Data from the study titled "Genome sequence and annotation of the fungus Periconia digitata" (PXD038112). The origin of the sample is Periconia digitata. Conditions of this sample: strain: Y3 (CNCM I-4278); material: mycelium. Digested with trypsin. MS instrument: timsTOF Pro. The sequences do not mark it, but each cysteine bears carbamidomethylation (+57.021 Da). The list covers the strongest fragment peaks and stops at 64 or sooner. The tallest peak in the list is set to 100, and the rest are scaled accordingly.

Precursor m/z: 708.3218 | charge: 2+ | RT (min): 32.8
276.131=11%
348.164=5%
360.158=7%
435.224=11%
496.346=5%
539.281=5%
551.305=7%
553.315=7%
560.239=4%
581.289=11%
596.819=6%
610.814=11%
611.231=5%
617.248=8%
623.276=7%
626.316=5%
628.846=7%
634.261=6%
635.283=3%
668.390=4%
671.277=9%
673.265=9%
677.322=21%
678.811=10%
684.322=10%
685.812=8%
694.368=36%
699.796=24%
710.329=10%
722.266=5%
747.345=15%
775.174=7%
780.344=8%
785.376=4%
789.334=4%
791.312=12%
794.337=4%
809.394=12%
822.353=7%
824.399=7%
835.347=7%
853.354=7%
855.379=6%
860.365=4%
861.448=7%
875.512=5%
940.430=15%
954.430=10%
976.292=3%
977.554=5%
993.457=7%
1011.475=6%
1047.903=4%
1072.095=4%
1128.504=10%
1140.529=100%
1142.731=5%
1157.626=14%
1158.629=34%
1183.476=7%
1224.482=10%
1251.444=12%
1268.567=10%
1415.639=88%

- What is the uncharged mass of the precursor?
  Taking the proton mass 1.00728 off the m/z and then multiplying by 2 gives 1414.629 Da.

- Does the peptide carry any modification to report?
  No modifications to list.

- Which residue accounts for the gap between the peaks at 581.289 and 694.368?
  The gap is 113.079, which matches leucine or isoleucine (L/I), residue mass 113.084.

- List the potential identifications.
  FQEAMDLFTDAK, 99%

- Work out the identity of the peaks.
  276.131 b2; 581.289 y5; 694.368 y6; 722.266 b6; 809.394 y7; 835.347 b7; 940.430 y8; 993.457 y9-H2O; 1011.475 y9; 1268.567 y11; 1415.639 precursor

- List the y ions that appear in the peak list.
  y5, y6, y7, y8, y9 and y11.